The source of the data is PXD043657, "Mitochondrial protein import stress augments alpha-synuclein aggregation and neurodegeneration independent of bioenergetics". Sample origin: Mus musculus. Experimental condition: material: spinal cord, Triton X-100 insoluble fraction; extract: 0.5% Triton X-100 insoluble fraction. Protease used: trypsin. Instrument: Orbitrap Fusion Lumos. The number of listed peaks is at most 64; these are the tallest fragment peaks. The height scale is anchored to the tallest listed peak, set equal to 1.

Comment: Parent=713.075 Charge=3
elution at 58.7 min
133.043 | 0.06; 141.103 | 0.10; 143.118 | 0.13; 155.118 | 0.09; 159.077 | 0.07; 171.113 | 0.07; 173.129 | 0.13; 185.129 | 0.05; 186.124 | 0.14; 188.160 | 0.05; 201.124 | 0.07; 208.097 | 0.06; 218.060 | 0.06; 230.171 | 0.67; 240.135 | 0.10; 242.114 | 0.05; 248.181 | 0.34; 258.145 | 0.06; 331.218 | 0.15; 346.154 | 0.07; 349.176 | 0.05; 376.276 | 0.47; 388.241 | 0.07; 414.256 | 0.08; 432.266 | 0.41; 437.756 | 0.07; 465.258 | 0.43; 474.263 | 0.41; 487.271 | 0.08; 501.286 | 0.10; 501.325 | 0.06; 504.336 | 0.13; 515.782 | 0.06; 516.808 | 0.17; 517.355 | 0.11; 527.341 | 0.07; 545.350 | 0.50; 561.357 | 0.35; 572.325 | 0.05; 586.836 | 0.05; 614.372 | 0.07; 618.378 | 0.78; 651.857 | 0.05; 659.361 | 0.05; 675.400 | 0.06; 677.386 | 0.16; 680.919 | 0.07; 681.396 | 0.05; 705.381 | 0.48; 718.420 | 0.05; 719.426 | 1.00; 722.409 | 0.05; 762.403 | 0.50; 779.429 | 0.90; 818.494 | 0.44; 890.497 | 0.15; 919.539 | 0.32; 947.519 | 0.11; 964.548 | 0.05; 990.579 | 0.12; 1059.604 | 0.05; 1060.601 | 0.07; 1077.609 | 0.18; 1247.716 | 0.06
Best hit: TTIC[Carbamidomethyl]GK[TMT6plex]GLSATVTGGQK[TMT6plex]
Estimated confidence: near certain, 99%
Modifications: carbamidomethylation on C4, a TMT 6/10/11-plex tag on K6 and a TMT 6/10/11-plex tag on K17
Backbone bonds with an ion: 11 of 16
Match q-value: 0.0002
Organism: Mus musculus
Peak labels: 719.426 is y5, 618.378 is y4, 230.171 is whole tag, 376.276 is y1, 818.494 is y6, 465.258 is b7-H2O(2+), 474.263 is b7(2+), 561.357 is y3, 919.539 is y7, 1077.609 is y9, 890.497 is b6, 143.118 is int GL-CO, 173.129 is int LS-CO, 504.336 is y2, 990.579 is y8, 947.519 is b7, 240.135 is int GLS-H2O, 201.124 is int LS, 171.113 is int GL, 1060.601 is b8, 159.077 is int SA, 258.145 is int GLS, 1247.716 is y11, 218.060 is int C[Carbamidomethyl]G, 133.043 is immonium C(cam), 651.857 is b11-NH3(2+), 1059.604 is y9-H2O